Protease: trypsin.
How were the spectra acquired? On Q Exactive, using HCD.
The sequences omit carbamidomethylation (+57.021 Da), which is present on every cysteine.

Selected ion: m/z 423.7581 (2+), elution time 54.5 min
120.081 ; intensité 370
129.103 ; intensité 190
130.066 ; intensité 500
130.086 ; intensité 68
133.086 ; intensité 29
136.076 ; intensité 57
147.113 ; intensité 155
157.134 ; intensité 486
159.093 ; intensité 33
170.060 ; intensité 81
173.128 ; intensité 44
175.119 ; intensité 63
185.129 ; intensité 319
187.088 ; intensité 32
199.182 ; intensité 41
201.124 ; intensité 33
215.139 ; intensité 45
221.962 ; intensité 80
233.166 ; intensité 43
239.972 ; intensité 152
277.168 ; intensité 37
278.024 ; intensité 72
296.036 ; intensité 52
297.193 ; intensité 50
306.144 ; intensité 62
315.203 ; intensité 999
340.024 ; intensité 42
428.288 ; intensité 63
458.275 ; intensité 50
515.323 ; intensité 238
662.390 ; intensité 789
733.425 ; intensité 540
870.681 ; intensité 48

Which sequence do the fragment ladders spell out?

Since the precursor at m/z 423.7581 has charge 2+, its neutral mass is 845.502 Da.

Series: y; read from: C-terminus; start: water plus a proton (19.018):
y1 147.113: +128.095 = K
y3 315.203: +168.090 = a gap that could be A + P
y4 428.288: +113.085 = L/I
y5 515.323: +87.035 = S
y6 662.390: +147.067 = F
y7 733.425: +71.035 = A
End of the y ladder to MH+: 113.08 = L/I

Partial sequence: LAFSL<gap 168.090>K. Read L as L or I.

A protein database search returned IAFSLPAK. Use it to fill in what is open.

PA weighs 168.090, for the gap of 168.090.
The peptide's calculated mass is 845.501 Da.

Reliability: 0.99
Marked peaks:
| m/z | ion |
|---|---|
| 120.081 | immonium F |
| 129.103 | y1-18 |
| 130.086 | y1-17 |
| 147.113 | y1 |
| 157.134 | a2 |
| 185.129 | b2 |
| 201.124 | y2-17 |
| 297.193 | y3-18 |
| 306.144 | internal AFS |
| 315.203 | y3 |
| 428.288 | y4 |
| 515.323 | y5 |
| 662.390 | y6 |
| 733.425 | y7 |